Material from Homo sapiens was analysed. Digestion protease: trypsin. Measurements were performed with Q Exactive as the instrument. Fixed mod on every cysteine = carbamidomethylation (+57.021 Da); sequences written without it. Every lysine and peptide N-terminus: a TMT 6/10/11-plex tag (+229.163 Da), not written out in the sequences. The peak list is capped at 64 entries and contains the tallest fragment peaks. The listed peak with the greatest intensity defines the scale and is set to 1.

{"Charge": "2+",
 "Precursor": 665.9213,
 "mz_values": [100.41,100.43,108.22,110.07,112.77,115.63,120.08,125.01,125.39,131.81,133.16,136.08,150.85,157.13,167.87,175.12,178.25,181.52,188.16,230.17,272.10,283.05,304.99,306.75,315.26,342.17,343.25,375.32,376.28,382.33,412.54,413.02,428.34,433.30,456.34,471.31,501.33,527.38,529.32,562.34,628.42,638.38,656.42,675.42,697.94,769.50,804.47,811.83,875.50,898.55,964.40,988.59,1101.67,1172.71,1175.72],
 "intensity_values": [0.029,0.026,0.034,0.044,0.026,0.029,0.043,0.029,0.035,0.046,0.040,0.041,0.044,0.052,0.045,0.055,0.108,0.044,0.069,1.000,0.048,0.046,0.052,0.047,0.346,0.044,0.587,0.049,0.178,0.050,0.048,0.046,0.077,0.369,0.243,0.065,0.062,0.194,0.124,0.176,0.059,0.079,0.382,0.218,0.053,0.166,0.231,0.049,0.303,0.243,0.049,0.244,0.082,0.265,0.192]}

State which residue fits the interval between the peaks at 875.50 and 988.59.
Delta = 113.09; match: leucine or isoleucine (L/I) (residue mass 113.08).

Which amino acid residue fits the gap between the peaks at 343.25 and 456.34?
The two peaks differ by 113.09; this matches leucine or isoleucine (L/I), residue mass 113.08.

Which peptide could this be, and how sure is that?
LLAELEGK
Estimated confidence: 99%
Lower-ranked matches: none

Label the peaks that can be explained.
ion	m/z
tag ion	230.17
a1	315.26
b1	343.25
y1	376.28
a2	428.34
y2	433.30
b2	456.34
b3	527.38
y3	562.34
a4	628.42
b4	656.42
y4	675.42
b5	769.50
y5	804.47
y6	875.50
b6	898.55
y7	988.59

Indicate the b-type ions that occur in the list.
b1, b2, b3, b4, b5 and b6.

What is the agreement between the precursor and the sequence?
Compared with the calculated m/z (665.9210), the error amounts to +0.5 ppm.